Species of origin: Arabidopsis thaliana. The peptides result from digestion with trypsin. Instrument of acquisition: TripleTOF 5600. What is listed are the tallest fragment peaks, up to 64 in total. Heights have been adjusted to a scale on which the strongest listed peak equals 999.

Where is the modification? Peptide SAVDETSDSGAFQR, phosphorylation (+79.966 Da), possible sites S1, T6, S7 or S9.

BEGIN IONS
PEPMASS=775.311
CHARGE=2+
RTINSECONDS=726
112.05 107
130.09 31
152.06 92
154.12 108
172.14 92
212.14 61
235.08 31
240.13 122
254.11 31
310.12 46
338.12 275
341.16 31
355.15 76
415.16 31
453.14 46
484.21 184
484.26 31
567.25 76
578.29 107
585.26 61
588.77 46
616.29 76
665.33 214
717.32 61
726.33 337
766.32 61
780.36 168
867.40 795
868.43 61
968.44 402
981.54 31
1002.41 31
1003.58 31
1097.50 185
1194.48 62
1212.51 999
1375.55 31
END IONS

The site turns out to be S1: S[+79.9663]AVDETSDSGAFQR. Fits S1, not T6: y9 at 968.44, y10 at 1097.50 and y11 at 1212.51. With the modification on S1 there is a fit to y8 at 867.40, y9 at 968.44 and y11 at 1212.51; with it on S7 there is not. The assignment to S1 agrees with y8 at 867.40, y9 at 968.44 and y11 at 1212.51, while the assignment to S9 does not.

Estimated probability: 0.99
Identified fragments: y11 = 1212.51; y8 = 867.40; y9 = 968.44; prec-98^2 = 726.33; y6 = 665.33; y10 = 1097.50; b5-98 = 484.21; y7 = 780.36; b3-98 = 240.13; y11-18 = 1194.48; b6-98 = 585.26; a3 = 310.12; b4 = 453.14; b11-98 = 1002.41